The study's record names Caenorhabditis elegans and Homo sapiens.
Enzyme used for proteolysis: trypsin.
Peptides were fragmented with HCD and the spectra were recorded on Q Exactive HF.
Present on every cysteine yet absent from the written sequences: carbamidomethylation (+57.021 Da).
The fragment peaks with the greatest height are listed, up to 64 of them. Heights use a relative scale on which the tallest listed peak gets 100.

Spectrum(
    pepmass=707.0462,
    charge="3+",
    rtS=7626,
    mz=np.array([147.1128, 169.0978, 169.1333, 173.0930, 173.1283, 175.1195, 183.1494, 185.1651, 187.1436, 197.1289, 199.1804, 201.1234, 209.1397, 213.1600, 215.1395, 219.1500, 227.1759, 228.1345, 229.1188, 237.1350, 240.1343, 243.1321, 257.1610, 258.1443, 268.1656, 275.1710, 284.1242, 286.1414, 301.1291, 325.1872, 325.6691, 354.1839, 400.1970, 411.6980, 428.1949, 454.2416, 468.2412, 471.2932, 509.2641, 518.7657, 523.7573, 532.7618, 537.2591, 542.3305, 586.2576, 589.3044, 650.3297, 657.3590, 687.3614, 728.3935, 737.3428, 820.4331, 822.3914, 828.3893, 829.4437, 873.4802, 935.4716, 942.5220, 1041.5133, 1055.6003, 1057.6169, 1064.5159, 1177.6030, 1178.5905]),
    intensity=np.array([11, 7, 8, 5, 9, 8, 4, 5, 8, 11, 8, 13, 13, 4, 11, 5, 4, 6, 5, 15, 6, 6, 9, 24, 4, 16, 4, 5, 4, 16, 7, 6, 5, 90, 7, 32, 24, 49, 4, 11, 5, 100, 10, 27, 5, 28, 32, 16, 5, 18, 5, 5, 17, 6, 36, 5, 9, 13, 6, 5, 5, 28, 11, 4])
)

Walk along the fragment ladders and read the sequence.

The precursor m/z of 707.0462 at charge 3+ translates to a neutral mass of 2118.117 Da.

y ions, from the C-terminus, starting at water plus a proton (19.018):
y1 147.1128: +128.0950 = K
y2 275.1710: +128.0582 = Q
y4 471.2932: +196.1222 = possibly P + V (order not shown)
y5 542.3305: +71.0373 = A
y6 657.3590: +115.0285 = D
y7 728.3935: +71.0345 = A
y8 829.4437: +101.0502 = T
y9 942.5220: +113.0783 = L/I
y10 1055.6003: +113.0783 = L/I
Gap between the last y ion and the whole peptide (MH+): 1063.52 = a gap, not read here

Series: b; read from: N-terminus; start: a proton (1.007):
b2 237.1350: +236.1277 = possibly H + V (order not shown)
b3 400.1970: +163.0620 = Y
b4 537.2591: +137.0621 = H
b ion 822.3914: +285.1323 = possibly E + R, or V + W (order not shown)
b ion 935.4716: +113.0802 = L/I
b ion 1064.5159: +129.0443 = E
b ion 1177.6030: +113.0871 = L/I

Putting the steps together: <gap 236.1277>YH<gap 285.1323>LELLTADA<gap 196.1222>QK. This is not a full sequence. Read L as L or I.

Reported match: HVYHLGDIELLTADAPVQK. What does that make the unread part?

236.1277 = HV (calculated 236.127)
285.1323 = LGD (calculated 285.132)
196.1222 = PV (calculated 196.121)
Its calculated mass is 2118.111 Da, and the precursor gives 2118.117.

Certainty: high, 99%
Peak identities: 532.7618 is b9++, 411.6980 is b7++, 471.2932 is y4, 829.4437 is y8, 1064.5159 is b9, 589.3044 is b10++, 542.3305 is y5, 468.2412 is b8++, 258.1443 is y2-NH3, 728.3935 is y7, 822.3914 is b7, 325.1872 is int. PVQ, 275.1710 is y2, 657.3590 is y6, 237.1350 is b2, 201.1234 is int. DI-CO, 209.1397 is a2, 942.5220 is y9, 1177.6030 is b10, 197.1289 is int. PV, 147.1128 is y1, 215.1395 is int. LT, 537.2591 is b4, 935.4716 is b8, 257.1610 is y2-H2O, 187.1436 is int. LT-CO, 199.1804 is int. LL-CO, 169.1333 is int. PV-CO, 169.0978 is int. AP, 325.6691 is b5++, 228.1345 is int. VQ, 354.1839 is b6++, 243.1321 is int. IE, 286.1414 is int. LGD, 400.1970 is b3, 173.0930 is int. TA, 1055.6003 is y10, 229.1188 is int. DI, 687.3614 is b12-H2O++, 523.7573 is b9-H2O++, 301.1291 is int. YH, 509.2641 is a4, 284.1242 is int. DAP, 227.1759 is int. LL, 268.1656 is int. APV